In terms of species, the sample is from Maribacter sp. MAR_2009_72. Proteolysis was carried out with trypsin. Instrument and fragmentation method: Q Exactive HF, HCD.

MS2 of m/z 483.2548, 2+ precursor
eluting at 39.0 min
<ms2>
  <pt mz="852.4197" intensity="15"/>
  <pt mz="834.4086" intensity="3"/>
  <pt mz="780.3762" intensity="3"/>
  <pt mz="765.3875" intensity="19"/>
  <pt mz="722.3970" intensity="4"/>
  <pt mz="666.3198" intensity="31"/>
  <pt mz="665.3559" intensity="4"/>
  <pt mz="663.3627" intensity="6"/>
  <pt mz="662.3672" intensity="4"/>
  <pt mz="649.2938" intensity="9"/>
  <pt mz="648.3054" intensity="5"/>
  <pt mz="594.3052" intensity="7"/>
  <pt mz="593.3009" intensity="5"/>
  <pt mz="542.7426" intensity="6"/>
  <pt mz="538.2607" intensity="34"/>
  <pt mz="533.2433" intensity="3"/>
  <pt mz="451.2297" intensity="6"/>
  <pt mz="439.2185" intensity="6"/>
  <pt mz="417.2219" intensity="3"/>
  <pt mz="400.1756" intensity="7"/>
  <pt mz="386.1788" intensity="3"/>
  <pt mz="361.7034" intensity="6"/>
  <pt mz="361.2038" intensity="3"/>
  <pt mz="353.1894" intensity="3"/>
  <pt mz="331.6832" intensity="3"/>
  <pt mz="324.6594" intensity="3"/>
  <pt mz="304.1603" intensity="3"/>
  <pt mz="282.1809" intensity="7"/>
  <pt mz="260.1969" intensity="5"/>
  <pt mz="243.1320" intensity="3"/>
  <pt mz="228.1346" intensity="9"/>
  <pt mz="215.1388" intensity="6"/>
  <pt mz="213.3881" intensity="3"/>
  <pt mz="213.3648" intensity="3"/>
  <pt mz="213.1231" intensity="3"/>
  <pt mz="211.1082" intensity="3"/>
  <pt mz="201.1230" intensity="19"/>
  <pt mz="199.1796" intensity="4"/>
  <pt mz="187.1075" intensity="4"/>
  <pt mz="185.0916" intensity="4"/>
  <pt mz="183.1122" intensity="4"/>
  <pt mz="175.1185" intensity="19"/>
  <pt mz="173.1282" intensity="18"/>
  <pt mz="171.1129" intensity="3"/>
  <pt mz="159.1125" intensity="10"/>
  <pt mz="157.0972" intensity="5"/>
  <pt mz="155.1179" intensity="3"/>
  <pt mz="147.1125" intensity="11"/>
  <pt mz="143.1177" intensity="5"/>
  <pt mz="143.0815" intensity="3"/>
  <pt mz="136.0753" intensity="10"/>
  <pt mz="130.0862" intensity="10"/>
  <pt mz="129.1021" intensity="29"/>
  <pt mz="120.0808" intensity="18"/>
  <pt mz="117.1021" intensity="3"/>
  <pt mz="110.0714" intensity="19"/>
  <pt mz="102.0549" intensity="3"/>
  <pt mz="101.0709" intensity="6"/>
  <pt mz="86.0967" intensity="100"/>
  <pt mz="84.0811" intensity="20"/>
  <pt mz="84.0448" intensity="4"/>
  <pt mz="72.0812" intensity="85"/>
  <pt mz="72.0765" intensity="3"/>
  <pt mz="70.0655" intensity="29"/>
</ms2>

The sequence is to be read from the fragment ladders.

The precursor at m/z 483.2548, charge 2+, has a neutral mass of 964.495 Da.

y fragments, read from the C-terminus, starting with one water and one proton (19.018):
y1 175.1185: +156.1007 = R
y2 304.1603: +129.0418 = E
y3 451.2297: +147.0694 = F
y4 538.2607: +87.0310 = S
y5 666.3198: +128.0591 = Q
y6 765.3875: +99.0677 = V
y7 852.4197: +87.0322 = S
Interval from the last y ion to the full peptide (MH+): 113.08 = L/I

Peptide: LSVQSFER | calculated mass: 964.498 Da. The masses do not tell L from I, so that choice is not read from the ladders.

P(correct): 99%
What each peak is: 72.0812 = immonium V; 84.0448 = immonium E-18; 86.0967 = immonium L/I; 101.0709 = immonium Q; 102.0549 = immonium E; 120.0808 = immonium F; 159.1125 = internal SV-28; 173.1282 = a2; 175.1185 = y1; 183.1122 = b2-18; 187.1075 = internal SV; 201.1230 = b2; 228.1346 = internal VQ; 282.1809 = b3-18; 304.1603 = y2; 324.6594 = y5-18^2+; 451.2297 = y3; 538.2607 = y4; 648.3054 = y5-18; 649.2938 = y5-17; 666.3198 = y5; 765.3875 = y6; 834.4086 = y7-18; 852.4197 = y7